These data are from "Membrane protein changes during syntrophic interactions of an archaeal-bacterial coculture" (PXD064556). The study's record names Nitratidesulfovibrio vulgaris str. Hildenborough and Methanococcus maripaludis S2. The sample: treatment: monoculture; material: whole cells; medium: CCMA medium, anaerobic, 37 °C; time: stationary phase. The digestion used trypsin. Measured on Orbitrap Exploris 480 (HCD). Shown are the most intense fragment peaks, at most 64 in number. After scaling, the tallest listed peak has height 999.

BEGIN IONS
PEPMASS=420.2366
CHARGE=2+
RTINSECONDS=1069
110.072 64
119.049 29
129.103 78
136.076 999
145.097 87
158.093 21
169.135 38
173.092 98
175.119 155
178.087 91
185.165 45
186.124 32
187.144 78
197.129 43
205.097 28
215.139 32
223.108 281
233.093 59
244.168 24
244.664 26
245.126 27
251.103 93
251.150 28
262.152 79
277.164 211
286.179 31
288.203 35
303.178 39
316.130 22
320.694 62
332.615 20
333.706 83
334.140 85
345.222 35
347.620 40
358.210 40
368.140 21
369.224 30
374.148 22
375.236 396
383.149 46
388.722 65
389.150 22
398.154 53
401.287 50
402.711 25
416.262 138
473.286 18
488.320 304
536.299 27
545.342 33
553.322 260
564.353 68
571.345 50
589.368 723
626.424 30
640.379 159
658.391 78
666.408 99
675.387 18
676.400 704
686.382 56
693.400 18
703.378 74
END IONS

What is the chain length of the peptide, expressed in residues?
Its length is 7 residues.

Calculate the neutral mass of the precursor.
Computed: 838.459 Da. Method: (m/z − 1.00728) × 2.

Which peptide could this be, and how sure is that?
YSTILSR
Chance of being right: 98%

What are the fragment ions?
ion	m/z
Imm-Y	136.08
y(1)-17	158.09
y(1)	175.12
int(TI-28)	187.14
int(TI-18)	197.13
int(TI)	215.14
a(2)	223.11
b(2)-18	233.09
y(4)^2	244.66
y(2)-17	245.13
b(2)	251.10
y(2)	262.15
y(5)-18^2	286.18
b(3)-18	334.14
y(3)-17	358.21
y(3)	375.24
y(4)	488.32
y(5)	589.37
y(6)-18	658.39
y(6)	676.40